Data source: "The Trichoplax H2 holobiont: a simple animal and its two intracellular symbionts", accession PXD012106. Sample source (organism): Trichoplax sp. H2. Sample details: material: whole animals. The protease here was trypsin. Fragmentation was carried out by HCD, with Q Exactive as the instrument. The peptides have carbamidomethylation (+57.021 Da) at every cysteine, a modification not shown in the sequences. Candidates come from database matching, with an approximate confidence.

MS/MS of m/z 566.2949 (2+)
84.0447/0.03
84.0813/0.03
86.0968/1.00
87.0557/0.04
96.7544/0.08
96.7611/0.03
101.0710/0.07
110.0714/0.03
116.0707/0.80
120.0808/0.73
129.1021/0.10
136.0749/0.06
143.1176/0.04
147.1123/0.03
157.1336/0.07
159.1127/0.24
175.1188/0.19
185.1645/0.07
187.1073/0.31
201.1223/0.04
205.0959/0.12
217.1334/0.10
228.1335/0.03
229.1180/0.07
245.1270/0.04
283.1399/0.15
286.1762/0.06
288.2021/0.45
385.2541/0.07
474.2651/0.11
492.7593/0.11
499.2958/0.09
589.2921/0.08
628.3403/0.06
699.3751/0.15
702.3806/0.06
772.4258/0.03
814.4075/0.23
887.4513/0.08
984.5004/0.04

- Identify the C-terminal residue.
  Arginine, symbol R.

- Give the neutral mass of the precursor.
  Using (m/z − 1.00728) × 2, the mass is 1130.575 Da.

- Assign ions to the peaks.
  m/z 175.1188: y1 +R
m/z 288.2021: y2 +I
m/z 385.2541: y3 +P
m/z 499.2958: y4 +N
m/z 628.3403: y5 +E
m/z 699.3751: y6 +A
m/z 814.4075: y7 +D
m/z 984.5004: y9 +GI
m/z 492.7593: y9^2
m/z 205.0959: b2 +FG
m/z 201.1223: internal-ID-CO
m/z 229.1180: internal-ID
m/z 84.0447: Imm-E-H2O
m/z 86.0968: Imm-L/I
m/z 87.0557: Imm-N
m/z 120.0808: Imm-F

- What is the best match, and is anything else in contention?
  FGIDAENPIR
Estimated probability: 0.99

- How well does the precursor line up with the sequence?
  By calculation the m/z is 566.2933, which means an error of +2.8 ppm.